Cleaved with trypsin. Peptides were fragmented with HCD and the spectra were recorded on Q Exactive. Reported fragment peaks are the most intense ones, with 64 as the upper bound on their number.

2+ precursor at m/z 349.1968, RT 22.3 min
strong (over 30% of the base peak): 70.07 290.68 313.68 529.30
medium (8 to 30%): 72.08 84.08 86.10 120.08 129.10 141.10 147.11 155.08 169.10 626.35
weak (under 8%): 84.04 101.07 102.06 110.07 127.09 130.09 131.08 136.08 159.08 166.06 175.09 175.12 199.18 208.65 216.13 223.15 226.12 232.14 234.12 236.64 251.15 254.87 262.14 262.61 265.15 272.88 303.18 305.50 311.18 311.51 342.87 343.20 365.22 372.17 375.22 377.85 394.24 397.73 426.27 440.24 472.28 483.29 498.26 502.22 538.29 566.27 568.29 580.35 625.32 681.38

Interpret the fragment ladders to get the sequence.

The precursor has m/z 349.1968 and charge 2+, which gives a neutral mass of 696.379 Da.

y series, read from the C-terminus, beginning at water plus a proton (19.018):
y1 147.11: +128.09 = K
y2 262.14: +115.03 = maybe D
y3 375.22: +113.08 = L/I
y4 472.28: +97.06 = P
y5 529.30: +57.02 = G
y6 626.35: +97.05 = P
Remaining mass between the last y ion and MH+: 71.04 = A

In the b series, reading runs from the N-terminus and begins at a proton (1.007):
b2 169.10: +168.09 = a mass that would fit A + P
b3 226.12: +57.02 = G

Sequence with mass gaps: APGPL<115.03>K. L stands for leucine or isoleucine, which have the same mass.

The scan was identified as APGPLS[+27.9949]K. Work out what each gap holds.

The gap of 115.03 is S[+27.9949], calculated 115.027.
The peptide's calculated mass is 696.381 Da.

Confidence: 90%
Ions assigned: 70.07: imm P | 84.08: imm K-NH3 | 86.10: imm L/I | 127.09: int PG-CO | 129.10: y1-H2O+ | 130.09: y1-NH3+ | 141.10: a2+ | 147.11: y1+ | 155.08: int PG | 169.10: b2+ | 226.12: b3+ | 236.64: y4++ | 262.14: y2+ | 265.15: y5++ | 313.68: y6++ | 365.22: int PGPL | 375.22: y3+ | 472.28: y4+ | 529.30: y5+ | 626.35: y6+